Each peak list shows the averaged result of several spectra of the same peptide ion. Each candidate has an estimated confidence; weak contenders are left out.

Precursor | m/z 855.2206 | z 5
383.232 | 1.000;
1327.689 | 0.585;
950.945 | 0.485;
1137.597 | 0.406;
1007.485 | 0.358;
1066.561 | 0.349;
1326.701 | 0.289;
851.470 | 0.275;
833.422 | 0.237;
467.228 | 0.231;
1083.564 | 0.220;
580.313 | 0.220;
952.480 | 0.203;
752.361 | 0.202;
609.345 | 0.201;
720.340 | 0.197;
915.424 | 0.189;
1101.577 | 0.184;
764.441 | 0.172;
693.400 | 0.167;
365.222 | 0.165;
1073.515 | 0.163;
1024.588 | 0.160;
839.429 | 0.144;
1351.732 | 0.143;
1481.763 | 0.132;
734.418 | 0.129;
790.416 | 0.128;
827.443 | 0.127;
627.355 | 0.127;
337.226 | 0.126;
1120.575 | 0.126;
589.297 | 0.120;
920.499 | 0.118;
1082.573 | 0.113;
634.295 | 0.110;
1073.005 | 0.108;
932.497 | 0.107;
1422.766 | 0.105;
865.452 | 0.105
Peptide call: MNKAEFYADLNRDFNALMAGETSFLATLANTSALLYER
Conf.: probable
Matched intensity: 41%
Matched peaks: 467.228 is y3, 580.313 is y4, 634.295 is b16+++, 693.400 is y5, 764.441 is y6, 851.470 is y7, 915.424 is b15++, 950.945 is b16++, 1007.485 is b17++, 1066.561 is y9, 1073.005 is b18++, 1073.515 is b18++ 13C, 1120.575 is y10-NH3, 1137.597 is y10, 1351.732 is y12, 1422.766 is y13

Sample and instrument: The biological source of the sample is Escherichia coli. Note that fragmentation was by HCD.